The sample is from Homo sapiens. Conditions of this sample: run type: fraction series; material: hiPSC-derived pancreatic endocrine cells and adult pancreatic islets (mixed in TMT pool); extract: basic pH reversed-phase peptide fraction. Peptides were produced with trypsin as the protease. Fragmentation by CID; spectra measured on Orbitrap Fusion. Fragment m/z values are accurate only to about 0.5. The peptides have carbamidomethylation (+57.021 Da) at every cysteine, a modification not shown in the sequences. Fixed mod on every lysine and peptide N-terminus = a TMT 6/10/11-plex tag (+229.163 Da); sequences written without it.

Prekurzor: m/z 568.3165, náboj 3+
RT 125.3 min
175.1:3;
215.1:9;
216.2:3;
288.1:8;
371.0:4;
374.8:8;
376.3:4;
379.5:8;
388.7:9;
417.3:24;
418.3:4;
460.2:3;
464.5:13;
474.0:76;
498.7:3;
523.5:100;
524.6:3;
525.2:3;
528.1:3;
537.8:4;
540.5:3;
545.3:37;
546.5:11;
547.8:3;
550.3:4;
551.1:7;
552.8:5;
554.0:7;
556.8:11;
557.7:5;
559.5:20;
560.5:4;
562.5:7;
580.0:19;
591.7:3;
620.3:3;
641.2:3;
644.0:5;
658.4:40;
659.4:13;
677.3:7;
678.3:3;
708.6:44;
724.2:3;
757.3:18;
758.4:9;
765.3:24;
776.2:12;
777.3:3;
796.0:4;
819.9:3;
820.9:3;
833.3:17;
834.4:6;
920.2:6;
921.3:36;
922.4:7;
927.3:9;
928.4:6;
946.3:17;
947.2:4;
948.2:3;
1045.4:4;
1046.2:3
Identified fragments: y1 +R (175.1); y2 +L (288.1); y4 +QE (545.3); y5 +L (658.4); y6 +V (757.3); y6^2 (379.5); y8 +GL (927.3); b3 +M[+15.9949]DQ (620.3); b4 +G (677.3); b5 +V (776.2); b5^2 (388.7); b6 +G (833.3); b7 +L (946.3); b8 +V (1045.4); b8^2 (523.5); b9^2 +L (580.0); b10^2 +Q (644.0); b11^2 +E (708.6); b12^2 +L (765.3); y4-NH3 (528.1); y5-NH3 (641.2); b6^2 or y3 (417.3); y8^2 or b7-H2O^2 (464.5); b7^2 or b2-H2O (474.0); y4 M+1 (546.5); y5 M+1 (659.4); b4 M+1 (678.3); y6 M+1 (758.4); b5 M+1 (777.3); b6 M+1 (834.4); b7 M+1 (947.2); b8 M+1 (1046.2)
Best match: M[+15.9949]DQGVGLVLQELR
Probability correct: 99%
Other contenders: -
Modifications: oxidation on M1
Molecular formula: C70[13C]4H128N19[15N]O23S
Theoretical neutral mass: 1701.9286 Da
Error: -0.6 ppm
Share of listed intensity explained: 74%
Source protein: N-sulphoglucosamine sulphohydrolase (SGSH, P51688)
Neutral mass: 1701.928 Da